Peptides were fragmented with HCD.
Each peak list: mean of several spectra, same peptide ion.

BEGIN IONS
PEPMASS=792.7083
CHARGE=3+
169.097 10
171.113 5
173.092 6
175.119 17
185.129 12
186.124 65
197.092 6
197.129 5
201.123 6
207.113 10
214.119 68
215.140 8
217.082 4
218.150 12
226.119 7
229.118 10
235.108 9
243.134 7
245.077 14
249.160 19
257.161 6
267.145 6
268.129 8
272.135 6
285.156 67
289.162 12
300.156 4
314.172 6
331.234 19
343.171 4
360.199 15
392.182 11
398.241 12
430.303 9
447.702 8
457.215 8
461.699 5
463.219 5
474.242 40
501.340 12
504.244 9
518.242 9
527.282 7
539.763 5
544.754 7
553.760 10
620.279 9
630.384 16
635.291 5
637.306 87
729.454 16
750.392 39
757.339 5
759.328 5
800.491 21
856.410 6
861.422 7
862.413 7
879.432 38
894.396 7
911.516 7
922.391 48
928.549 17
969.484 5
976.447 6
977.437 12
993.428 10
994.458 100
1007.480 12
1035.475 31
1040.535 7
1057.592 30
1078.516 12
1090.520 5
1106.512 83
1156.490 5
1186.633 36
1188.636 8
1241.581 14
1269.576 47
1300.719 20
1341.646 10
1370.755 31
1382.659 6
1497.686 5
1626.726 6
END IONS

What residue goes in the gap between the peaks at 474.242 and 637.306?
Difference 163.064, in line with tyrosine (Y) (residue mass 163.063).

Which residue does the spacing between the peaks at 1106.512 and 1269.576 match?
Observed difference: 163.064. Matching residue: tyrosine (Y). Residue mass: 163.063.

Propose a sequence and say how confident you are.
TAEERDGYIAYIDELYNANR
Estimated probability: 99%

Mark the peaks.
[(994.458, "y8"), (637.306, "y5"), (1106.512, "b10"), (922.391, "b8"), (1269.576, "b11"), (474.242, "y4"), (750.392, "y6"), (879.432, "y7"), (1035.475, "b9"), (175.119, "y1"), (360.199, "y3"), (1241.581, "a11"), (245.077, "internal DE"), (1078.516, "a10"), (185.129, "internal IA"), (289.162, "y2"), (1007.480, "a9"), (977.437, "y8-NH3"), (392.182, "internal YID"), (229.118, "internal ID"), (553.760, "b10^2"), (207.113, "internal AY-CO"), (1341.646, "y11"), (235.108, "internal AY"), (620.279, "y5-NH3"), (518.242, "b9^2"), (457.215, "y4-NH3"), (215.140, "internal EL-CO"), (862.413, "y7-NH3"), (861.422, "y7-H2O"), (544.754, "b10-H2O^2"), (894.396, "a8"), (243.134, "internal EL"), (272.135, "y2-NH3"), (173.092, "b2"), (1382.659, "b12"), (1626.726, "b14"), (976.447, "y8-H2O"), (201.123, "internal ID-CO"), (1090.520, "y9-NH3"), (461.699, "b8^2"), (1497.686, "b13"), (463.219, "internal AYID"), (635.291, "b11^2"), (759.328, "b7"), (343.171, "y3-NH3"), (217.082, "internal DE-CO")]

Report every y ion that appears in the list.
y1, y2, y3, y4, y5, y6, y7, y8 and y11.